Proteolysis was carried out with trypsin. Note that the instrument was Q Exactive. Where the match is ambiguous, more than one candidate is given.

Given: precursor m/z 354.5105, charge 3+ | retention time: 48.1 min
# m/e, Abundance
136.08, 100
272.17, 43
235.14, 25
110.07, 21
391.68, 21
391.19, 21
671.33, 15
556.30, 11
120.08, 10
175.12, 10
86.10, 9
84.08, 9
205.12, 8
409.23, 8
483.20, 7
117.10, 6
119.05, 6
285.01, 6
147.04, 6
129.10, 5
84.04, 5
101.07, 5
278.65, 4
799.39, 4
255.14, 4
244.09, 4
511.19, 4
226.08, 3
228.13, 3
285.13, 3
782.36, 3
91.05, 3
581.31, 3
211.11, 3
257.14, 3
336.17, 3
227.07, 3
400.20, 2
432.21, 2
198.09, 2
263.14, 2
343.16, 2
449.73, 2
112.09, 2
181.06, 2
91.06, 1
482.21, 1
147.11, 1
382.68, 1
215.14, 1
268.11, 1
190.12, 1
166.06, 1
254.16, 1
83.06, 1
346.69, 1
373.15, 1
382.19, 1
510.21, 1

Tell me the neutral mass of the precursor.
First m/z − 1.00728, then × 3: 1060.510 Da.

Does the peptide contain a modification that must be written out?
No, none to report.

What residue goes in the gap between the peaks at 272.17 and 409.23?
The interval measures 137.06 and matches histidine (H), residue mass 137.06.

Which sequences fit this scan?
YVQDFHPR - 99%

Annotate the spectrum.
175.12: y1 | 272.17: y2 | 409.23: y3 | 205.12: y3++ | 556.30: y4 | 278.65: y4++ | 671.33: y5 | 336.17: y5++ | 799.39: y6 | 449.73: y7++ | 263.14: b2 | 254.16: y2-H2O | 255.14: y2-NH3 | 782.36: y6-NH3 | 391.68: y6-NH3++ | 235.14: a2 | 228.13: internal-VQ | 244.09: internal-QD | 257.14: internal-FH-CO | 285.13: internal-FH | 343.16: internal-VQD | 382.19: internal-FHP | 84.04: immonium Q-NH3 | 101.07: immonium Q | 110.07: immonium H | 112.09: immonium R-NH3 | 120.08: immonium F | 136.08: immonium Y

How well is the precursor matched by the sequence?
The mass error is +0.6 ppm, as the calculated m/z is 354.5103.

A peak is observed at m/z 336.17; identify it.
At m/z 336.17 the ion is y5++, which denotes the last 5 residues (DFHPR), charge 2+.